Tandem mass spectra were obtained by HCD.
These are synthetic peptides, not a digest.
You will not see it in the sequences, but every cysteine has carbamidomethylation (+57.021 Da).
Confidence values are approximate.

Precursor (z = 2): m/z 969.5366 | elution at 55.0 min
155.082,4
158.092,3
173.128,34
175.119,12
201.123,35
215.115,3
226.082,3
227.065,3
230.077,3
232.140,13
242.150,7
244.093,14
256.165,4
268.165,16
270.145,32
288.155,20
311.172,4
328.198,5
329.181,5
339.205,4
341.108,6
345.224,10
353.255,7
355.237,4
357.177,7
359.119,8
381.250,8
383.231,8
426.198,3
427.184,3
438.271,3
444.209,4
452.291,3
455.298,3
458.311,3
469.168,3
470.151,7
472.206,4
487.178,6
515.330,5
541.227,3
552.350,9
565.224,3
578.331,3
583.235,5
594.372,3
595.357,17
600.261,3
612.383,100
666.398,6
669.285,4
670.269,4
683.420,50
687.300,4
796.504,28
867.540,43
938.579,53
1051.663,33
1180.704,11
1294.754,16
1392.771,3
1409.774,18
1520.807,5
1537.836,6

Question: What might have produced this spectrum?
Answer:
1. SLSLQDNELAALAPGLLGR (0.99)

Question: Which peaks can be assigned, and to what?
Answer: PG internal at 155.08 | y1-NH3 at 158.09 | a2 at 173.13 | y1 at 175.12 | b2 at 201.12 | y2-NH3 at 215.12 | DN internal at 230.08 | y2 at 232.14 | LQ internal at 242.15 | QD internal at 244.09 | LAA internal at 256.17 | PGL internal at 268.17 | b3-H2O at 270.15 | b3 at 288.16 | SLQ-H2O internal at 311.17 | y3-NH3 at 328.20 | SLQ internal at 329.18 | LAPG internal at 339.21 | DNE-H2O internal at 341.11 | y3 at 345.22 | LQD internal at 357.18 | DNE internal at 359.12 | PGLL internal at 381.25 | b4-H2O at 383.23 | PGLLG internal at 438.27 | SLQD internal at 444.21 | y4 at 458.31 | DNEL internal at 472.21 | QDNE internal at 487.18 | y5 at 515.33 | y6-NH3 at 595.36 | y6 at 612.38 | y7-NH3 at 666.40 | y7 at 683.42 | y8 at 796.50 | y9 at 867.54 | y10 at 938.58 | y11 at 1051.66 | y12 at 1180.70 | y13 at 1294.75 | y14 at 1409.77 | y15-NH3 at 1520.81 | y15 at 1537.84